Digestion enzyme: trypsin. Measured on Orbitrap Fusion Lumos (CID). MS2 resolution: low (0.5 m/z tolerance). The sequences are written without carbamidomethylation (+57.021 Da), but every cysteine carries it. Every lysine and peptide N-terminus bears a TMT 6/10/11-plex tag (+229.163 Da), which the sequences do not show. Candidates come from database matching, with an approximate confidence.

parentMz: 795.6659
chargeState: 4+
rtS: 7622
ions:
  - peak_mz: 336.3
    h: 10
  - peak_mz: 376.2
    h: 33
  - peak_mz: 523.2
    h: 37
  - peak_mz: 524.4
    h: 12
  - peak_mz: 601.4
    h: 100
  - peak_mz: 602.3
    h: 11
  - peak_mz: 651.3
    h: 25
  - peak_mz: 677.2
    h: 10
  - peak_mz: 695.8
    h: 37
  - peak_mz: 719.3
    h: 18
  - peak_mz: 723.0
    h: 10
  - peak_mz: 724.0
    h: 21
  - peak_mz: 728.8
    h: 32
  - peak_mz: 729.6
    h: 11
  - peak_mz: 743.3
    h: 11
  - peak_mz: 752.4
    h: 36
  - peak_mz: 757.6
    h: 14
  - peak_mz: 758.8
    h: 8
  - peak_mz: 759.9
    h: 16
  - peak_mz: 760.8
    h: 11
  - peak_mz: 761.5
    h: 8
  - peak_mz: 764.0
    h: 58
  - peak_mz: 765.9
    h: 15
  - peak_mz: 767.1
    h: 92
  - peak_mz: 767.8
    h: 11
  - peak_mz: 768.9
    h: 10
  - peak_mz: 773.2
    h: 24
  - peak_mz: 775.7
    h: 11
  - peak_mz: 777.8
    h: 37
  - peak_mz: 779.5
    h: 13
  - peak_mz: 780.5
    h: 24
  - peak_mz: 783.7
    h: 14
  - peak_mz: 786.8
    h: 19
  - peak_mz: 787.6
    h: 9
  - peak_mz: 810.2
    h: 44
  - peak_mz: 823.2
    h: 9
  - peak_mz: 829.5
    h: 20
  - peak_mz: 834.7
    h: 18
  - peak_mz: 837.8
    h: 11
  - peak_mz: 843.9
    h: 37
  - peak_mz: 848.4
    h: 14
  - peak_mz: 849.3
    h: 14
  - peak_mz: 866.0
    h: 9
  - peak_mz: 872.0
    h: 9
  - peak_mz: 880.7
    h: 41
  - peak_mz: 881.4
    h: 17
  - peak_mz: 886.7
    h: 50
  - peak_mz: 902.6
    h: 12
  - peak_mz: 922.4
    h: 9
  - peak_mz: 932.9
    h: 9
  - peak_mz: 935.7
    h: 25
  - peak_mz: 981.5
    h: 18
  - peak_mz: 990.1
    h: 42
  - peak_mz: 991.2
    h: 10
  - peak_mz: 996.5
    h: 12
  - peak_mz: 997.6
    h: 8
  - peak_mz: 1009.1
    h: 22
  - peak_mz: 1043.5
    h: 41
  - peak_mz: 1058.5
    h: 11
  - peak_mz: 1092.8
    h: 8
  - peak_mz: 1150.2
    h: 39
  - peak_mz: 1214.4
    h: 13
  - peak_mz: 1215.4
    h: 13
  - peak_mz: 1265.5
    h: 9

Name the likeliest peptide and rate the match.
SRVVGNPFDSRTEQGPQVDETQFK (0.99)

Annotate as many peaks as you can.
336.3 is b4++, 376.2 is y1, 523.2 is y2, 524.4 is y2 13C, 601.4 is b9++, 651.3 is y3, 695.8 is b17+++, 723.0 is b11++, 728.8 is b18+++, 752.4 is y4, 767.1 is b19+++, 810.2 is b20+++, 837.8 is b13++, 843.9 is b21+++, 881.4 is y5, 886.7 is b22+++, 990.1 is y15++, 996.5 is y6, 997.6 is y6 13C, 1043.5 is b17++, 1092.8 is b18++, 1150.2 is b19++, 1214.4 is b20++

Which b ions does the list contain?
b4, b9, b11, b13, b17, b18, b19, b20, b21 and b22.